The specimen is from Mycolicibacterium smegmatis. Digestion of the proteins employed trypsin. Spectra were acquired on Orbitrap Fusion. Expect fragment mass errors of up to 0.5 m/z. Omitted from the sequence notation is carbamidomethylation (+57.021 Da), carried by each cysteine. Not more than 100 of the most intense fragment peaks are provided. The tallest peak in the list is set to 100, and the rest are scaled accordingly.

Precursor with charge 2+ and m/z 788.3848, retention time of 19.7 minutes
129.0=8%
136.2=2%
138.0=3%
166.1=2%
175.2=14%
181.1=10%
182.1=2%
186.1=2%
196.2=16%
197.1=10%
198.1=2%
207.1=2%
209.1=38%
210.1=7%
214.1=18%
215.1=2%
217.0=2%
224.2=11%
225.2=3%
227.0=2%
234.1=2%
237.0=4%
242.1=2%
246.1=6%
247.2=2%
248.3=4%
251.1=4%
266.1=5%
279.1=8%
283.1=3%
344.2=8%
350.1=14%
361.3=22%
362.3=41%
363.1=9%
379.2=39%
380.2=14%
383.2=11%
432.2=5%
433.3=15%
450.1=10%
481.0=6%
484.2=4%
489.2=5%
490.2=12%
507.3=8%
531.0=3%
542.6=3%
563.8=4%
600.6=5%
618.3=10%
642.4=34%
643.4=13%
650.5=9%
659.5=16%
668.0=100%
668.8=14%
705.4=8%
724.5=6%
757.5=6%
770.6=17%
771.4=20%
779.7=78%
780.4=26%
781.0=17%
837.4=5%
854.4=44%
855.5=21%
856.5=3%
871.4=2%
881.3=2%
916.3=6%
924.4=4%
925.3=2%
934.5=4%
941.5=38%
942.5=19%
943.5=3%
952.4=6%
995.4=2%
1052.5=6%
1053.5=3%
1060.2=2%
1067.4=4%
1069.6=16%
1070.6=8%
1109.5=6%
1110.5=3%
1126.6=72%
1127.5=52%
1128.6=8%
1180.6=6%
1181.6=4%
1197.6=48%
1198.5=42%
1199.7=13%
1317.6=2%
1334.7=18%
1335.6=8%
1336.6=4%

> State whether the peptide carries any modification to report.
No, none.

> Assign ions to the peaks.
175.2 is y1 +R; 246.1 is y2 +A; 383.2 is y3 +H; 484.2 is y4 +T; 642.4 is y6 +SA; 757.5 is y7 +D; 854.4 is y8 +P; 941.5 is y9 +S; 1069.6 is y10 +Q; 1126.6 is y11 +G; 563.8 is y11++; 1197.6 is y12 +A; 1334.7 is y13 +H; 668.0 is y13++; 724.5 is y14++ +I; 379.2 is b3 +QIH; 450.1 is b4 +A; 507.3 is b5 +G; 934.5 is b9; 837.4 is y8-NH3; 924.4 is y9-NH3; 1052.5 is y10-NH3; 1109.5 is y11-NH3; 1180.6 is y12-NH3; 1317.6 is y13-NH3; 224.2 is b2-H2O; 361.3 is b3-H2O; 433.3 is b4-NH3; 489.2 is b5-H2O; 490.2 is b5-NH3; 618.3 is b6-NH3; 705.4 is b7-NH3; 214.1 is a2; 779.7 is precursor-H2O++; 380.2 is b3 iso1; 643.4 is y6 iso1; 855.5 is y8 iso1; 925.3 is y9-NH3 iso1; 942.5 is y9 iso1; 1053.5 is y10-NH3 iso1; 1070.6 is y10 iso1; 1110.5 is y11-NH3 iso1; 1127.5 is y11 iso1; 1181.6 is y12-NH3 iso1; 1198.5 is y12 iso1; 1335.6 is y13 iso1

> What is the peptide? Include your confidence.
QIHAGQSPDSATHAR
ID confidence: 0.99

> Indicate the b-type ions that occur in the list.
b3, b4, b5 and b9.